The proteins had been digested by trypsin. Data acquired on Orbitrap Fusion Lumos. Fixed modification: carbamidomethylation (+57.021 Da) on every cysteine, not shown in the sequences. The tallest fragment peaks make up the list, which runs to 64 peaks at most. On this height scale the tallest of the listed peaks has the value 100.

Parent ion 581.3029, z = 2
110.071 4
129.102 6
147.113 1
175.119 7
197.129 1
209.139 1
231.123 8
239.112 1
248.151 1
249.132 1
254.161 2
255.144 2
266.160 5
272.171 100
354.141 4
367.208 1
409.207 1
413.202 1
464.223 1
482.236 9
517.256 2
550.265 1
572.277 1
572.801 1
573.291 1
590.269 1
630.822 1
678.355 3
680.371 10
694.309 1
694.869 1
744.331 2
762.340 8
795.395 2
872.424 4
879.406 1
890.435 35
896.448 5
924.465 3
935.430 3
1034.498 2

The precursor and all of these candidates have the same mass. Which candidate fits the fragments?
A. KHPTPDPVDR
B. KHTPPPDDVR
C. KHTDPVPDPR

Choose C, KHTDPVPDPR.

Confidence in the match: 0.99
Explained peaks:
Imm-H	110.07
y1	175.12
int(PV)	197.13
int(HT)	239.11
b2-H2O	248.15
b2-NH3	249.13
y2-H2O	254.16
y2-NH3	255.14
b2	266.16
y2	272.17
int(HTD)	354.14
b3	367.21
int(DPVP)	409.21
int(TDPV)	413.20
b4-H2O	464.22
b4	482.24
y9++	517.26
b6	678.36
y6	680.37
y7	795.40
b8-H2O	872.42
b8	890.44
y8	896.45